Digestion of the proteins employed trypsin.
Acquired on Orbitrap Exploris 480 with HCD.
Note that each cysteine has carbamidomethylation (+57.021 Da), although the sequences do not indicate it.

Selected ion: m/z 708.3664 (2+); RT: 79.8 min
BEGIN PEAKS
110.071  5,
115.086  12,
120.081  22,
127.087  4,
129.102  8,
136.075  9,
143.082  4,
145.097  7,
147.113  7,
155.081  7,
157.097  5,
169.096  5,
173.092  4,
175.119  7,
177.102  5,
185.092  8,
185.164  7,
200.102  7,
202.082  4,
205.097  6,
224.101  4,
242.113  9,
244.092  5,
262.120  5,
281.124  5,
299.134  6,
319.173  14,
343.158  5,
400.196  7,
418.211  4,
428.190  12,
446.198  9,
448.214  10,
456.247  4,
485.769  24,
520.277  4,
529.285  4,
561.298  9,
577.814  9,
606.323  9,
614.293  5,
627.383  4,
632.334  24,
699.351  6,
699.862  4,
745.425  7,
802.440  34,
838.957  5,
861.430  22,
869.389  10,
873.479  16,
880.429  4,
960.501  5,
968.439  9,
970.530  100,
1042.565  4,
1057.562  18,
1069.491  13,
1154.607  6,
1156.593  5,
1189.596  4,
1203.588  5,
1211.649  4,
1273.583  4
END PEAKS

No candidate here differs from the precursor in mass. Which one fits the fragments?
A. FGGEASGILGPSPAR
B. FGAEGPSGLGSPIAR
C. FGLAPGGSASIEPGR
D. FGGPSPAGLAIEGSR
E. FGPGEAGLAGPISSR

Option D, FGGPSPAGLAIEGSR. Per candidate, the matched b and y ions number 7 for A, 4 for B, 4 for C, 19 for D and 7 for E.

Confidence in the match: 99%
Peak assignments: 175.119 -> y1, 319.173 -> y3, 448.214 -> y4, 561.298 -> y5, 632.334 -> y6, 745.425 -> y7, 802.440 -> y8, 873.479 -> y9, 970.530 -> y10, 485.769 -> y10^2, 1057.562 -> y11, 529.285 -> y11^2, 577.814 -> y12^2, 1211.649 -> y13, 606.323 -> y13^2, 205.097 -> b2, 262.120 -> b3, 446.198 -> b5, 614.293 -> b7, 520.277 -> y11-H2O^2, 428.190 -> b5-H2O, 177.102 -> a2, 418.211 -> a5, 127.087 -> int GP-CO, 155.081 -> int GP, 157.097 -> int PS-CO, 169.096 -> int PA, 185.092 -> int PS, 224.101 -> int GPS-H2O, 242.113 -> int GPS, 299.134 -> int GGPS, 120.081 -> imm. F
Apparently also in the isolation window: IVNEVPNCVMLK, charge 2, m/z 708.37; its peaks: 147.113 -> y1, 456.247 -> b4, 861.430 -> y7, 960.501 -> y8, 1203.588 -> y10